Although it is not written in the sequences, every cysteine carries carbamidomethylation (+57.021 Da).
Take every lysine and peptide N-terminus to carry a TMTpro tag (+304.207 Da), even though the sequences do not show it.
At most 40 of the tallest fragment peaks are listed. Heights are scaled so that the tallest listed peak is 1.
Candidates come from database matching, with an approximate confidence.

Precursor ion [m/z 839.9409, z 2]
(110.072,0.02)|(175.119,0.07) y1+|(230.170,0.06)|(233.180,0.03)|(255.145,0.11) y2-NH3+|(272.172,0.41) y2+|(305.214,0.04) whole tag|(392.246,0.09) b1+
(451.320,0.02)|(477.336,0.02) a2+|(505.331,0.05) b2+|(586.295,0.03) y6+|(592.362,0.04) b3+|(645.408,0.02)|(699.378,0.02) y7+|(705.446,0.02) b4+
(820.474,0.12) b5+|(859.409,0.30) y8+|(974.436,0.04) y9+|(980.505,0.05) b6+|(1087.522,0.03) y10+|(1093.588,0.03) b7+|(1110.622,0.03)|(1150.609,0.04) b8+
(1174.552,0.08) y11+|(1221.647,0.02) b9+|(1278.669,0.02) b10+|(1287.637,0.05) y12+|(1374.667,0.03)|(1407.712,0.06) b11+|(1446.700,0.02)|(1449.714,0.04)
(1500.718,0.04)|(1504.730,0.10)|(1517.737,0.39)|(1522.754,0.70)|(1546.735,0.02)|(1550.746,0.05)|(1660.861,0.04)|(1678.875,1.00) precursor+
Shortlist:
* SISLDCLGAGEPR 0.99
Chemical formula: C64[13C]7H120N18[15N]2O24S
Calculated mass: 1677.8681 Da
Error: -0.5 ppm
Cleavages seen: 12 of 12
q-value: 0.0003
Protein's organism: Python bivittatus
Neutral mass: 1677.867 Da

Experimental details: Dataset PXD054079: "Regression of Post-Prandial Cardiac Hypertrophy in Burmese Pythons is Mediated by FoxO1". The sample originates from Python bivittatus. The sample: material: heart ventricle tissue; mixed: pooled feeding timepoints (TMT multiplex). The peptides result from digestion with trypsin. Measured on Q Exactive HF-X. Fragments with a clear isotope pattern were recalculated as singly charged ions.